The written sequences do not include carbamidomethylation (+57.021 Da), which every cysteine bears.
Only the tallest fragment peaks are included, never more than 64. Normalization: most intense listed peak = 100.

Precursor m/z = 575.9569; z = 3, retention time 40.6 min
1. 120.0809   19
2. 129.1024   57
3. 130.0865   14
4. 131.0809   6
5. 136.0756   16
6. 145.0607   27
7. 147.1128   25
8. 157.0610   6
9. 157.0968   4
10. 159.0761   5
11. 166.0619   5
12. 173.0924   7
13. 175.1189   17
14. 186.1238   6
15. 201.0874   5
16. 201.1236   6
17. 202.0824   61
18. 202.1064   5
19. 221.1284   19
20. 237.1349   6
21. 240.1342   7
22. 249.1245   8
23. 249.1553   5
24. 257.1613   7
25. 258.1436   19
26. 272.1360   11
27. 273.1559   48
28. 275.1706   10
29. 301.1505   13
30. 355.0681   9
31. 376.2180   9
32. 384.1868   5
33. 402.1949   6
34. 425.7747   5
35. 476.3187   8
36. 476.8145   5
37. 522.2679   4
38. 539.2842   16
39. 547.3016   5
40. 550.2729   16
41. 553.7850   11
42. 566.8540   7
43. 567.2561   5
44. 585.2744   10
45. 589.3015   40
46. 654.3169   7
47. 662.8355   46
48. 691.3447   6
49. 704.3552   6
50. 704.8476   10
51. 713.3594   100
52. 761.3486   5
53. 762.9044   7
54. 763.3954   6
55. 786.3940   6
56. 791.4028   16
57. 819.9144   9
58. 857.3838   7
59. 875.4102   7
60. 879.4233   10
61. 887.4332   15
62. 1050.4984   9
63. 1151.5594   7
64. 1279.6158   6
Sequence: SGGVTFAARPQDYTQK (0.99)
Molecular formula: C75H116N22O25
Calculated mass: 1724.8482 Da
Precursor mass error: +0.4 ppm
Intensity explained: 73%
Bonds covered: 14 of 15
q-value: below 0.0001
Peak identities: imm(F) 120.0809; y1-H2O 129.1024; y1-NH3 130.0865; imm(Y) 136.0756; b2 145.0607; y1 147.1128; GV internal 157.0968; VT internal 201.1236; b3 202.0824; TF-CO internal 221.1284; TF internal 249.1245; y2-H2O 257.1613; y2-NH3 258.1436; a4 273.1559; y2 275.1706; b4 301.1505; y3 376.2180; b5-H2O 384.1868; b5 402.1949; y4 539.2842; y9 2+ 553.7850; y10 2+ 589.3015; y5 654.3169; y11 2+ 662.8355; b8 691.3447; y12-H2O 2+ 704.3552; y12-NH3 2+ 704.8476; y12 2+ 713.3594; y13 2+ 762.9044; y14 2+ 791.4028; y15 2+ 819.9144; y7 879.4233

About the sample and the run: Protein digestion was performed with trypsin. The instrument in this experiment was Q Exactive HF-X; ions were fragmented by HCD.